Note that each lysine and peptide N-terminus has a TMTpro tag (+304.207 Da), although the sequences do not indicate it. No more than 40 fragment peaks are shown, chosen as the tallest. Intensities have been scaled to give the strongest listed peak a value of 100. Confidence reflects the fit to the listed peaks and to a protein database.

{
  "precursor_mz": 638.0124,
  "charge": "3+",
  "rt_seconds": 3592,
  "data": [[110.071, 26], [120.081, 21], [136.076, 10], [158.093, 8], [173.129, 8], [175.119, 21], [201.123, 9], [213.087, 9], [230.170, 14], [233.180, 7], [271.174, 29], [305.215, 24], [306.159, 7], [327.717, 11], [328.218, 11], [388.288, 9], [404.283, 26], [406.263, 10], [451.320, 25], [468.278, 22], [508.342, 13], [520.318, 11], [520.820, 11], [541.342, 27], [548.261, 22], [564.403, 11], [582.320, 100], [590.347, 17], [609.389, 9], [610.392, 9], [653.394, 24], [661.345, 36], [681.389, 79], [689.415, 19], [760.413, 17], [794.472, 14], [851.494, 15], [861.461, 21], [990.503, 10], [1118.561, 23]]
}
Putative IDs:
1. YNVLGAETVLNQMR (confidence 0.99)
PTMs: only the fixed ones
Calculated mass: 1911.0209 Da
Matched intensity: 59%
Cleavages seen: 12 of 13
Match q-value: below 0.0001
From protein: Heterogeneous nuclear ribonucleoprotein U-like protein 2 (HNRNPUL2, Q1KMD3)
Protein positions: 481-494
Taxon: Homo sapiens
Neutral mass: 1911.015 Da
Order not shown by the fragments: N11-Q12
Assigned peaks: Imm-Y (136.076); y1-NH3 (158.093); TV-CO internal (173.129); y1 (175.119); TV internal (201.123); tag ion (305.215); y2 (306.159); b1 (468.278); y4 (548.261); b2 (582.320); a3 (653.394); y5 (661.345); b3 (681.389); y6 (760.413); b4 (794.472); b5 (851.494); y7 (861.461); y8 (990.503); y10 (1118.561)

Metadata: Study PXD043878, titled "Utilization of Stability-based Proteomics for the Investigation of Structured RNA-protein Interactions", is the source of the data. This one is from Homo sapiens. Sample conditions: strain: LNCaP; material: nuclear lysate. The protease here was trypsin. Measured on Orbitrap Exploris 480 (HCD).